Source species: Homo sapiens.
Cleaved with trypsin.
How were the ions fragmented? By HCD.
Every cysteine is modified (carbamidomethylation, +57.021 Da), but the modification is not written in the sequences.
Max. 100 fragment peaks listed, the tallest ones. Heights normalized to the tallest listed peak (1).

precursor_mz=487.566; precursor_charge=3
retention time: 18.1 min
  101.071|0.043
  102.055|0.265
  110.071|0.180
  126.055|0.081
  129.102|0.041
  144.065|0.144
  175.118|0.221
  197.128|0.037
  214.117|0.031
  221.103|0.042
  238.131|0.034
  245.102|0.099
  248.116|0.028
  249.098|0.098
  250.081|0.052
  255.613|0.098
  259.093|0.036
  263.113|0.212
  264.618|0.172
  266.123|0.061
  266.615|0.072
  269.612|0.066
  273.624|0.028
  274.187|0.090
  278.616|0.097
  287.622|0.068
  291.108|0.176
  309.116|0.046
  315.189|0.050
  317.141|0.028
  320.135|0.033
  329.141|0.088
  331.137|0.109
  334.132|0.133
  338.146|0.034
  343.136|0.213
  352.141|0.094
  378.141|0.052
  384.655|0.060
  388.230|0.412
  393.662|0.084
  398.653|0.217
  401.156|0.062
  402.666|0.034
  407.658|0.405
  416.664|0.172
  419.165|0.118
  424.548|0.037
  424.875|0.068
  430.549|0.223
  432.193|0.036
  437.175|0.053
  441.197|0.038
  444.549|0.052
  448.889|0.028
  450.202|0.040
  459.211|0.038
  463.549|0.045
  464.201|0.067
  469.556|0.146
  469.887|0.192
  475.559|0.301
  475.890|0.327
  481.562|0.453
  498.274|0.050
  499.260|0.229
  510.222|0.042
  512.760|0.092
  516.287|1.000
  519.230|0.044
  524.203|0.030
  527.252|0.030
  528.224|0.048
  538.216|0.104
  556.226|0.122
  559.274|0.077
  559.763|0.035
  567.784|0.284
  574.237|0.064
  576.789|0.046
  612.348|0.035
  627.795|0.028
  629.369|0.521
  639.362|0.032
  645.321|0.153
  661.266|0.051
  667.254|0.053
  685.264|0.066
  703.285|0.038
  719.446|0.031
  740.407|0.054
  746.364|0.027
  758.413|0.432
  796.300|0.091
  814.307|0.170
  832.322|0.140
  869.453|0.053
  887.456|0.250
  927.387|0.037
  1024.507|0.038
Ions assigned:
ion	m/z
immonium Q	101.071
immonium E	102.055
immonium H	110.071
a1	144.065
y1	175.118
int(NV)	214.117
int(HQ-CO)	238.131
int(EE)	259.093
int(HQ)	266.123
y2	274.187
b4-H2O(2+)	278.616
b4(2+)	287.622
b2-H2O	291.108
b2	309.116
y5(2+)	315.189
b5-H2O(2+)	343.136
b5(2+)	352.141
y3	388.230
b6-H2O(2+)	407.658
b6(2+)	416.664
b3-H2O	419.165
y10(3+)	430.549
b3	437.175
b7-H2O(2+)	464.201
p-H2O(3+)	481.562
y4-H2O	498.274
y4-NH3	499.260
y8(2+)	512.760
y4	516.287
b8-H2O(2+)	528.224
b4-H2O	556.226
y9-H2O(2+)	567.784
b4	574.237
y9(2+)	576.789
y5-NH3	612.348
y5	629.369
y10(2+)	645.321
b5-H2O	685.264
b5	703.285
y6-H2O	740.407
y6	758.413
b6-H2O	814.307
b6	832.322
y7-H2O	869.453
y7	887.456
b7-H2O	927.387
y8	1024.507
Proposed peptide: (+42.01)-EHQHEEIQNVR
Confidence in the match: confident
Next best: none in contention
Modifications: acetylation on the N-terminus | Theoretical neutral mass: 1459.6804 Da | Explained intensity: 65% | Protein: Atlastin-3 (ATL3, Q6DD88) | Protein positions: 240-250 | Order taken from the database: none